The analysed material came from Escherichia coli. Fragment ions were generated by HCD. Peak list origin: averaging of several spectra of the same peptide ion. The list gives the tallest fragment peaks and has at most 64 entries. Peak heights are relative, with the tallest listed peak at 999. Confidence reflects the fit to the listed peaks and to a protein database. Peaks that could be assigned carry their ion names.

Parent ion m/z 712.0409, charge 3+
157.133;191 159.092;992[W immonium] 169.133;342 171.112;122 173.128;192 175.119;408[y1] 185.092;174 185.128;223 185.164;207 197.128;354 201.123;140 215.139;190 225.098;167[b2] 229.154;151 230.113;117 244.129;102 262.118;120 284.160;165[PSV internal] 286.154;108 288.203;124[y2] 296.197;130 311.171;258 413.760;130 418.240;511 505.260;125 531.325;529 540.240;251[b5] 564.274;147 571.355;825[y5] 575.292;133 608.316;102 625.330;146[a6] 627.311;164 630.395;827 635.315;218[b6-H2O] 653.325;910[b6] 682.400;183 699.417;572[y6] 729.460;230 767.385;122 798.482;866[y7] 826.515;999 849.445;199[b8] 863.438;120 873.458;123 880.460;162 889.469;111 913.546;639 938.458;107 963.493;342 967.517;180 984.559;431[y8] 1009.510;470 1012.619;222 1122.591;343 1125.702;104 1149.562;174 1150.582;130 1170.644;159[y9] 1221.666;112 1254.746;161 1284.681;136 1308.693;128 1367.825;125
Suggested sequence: HSVSELPVN[+0.9840]WWVQPSVIR
Est. probability: 0.99
Modifications: deamidation on N9
Elemental formula: C99H148N26O27
Share of listed intensity explained: 36%
Protein match: Antigen 43 (flu, P39180)
Taxon: Escherichia coli
Order not fixed by the main ion series: H1-S2, V3-E5, P7-V8, P14-V16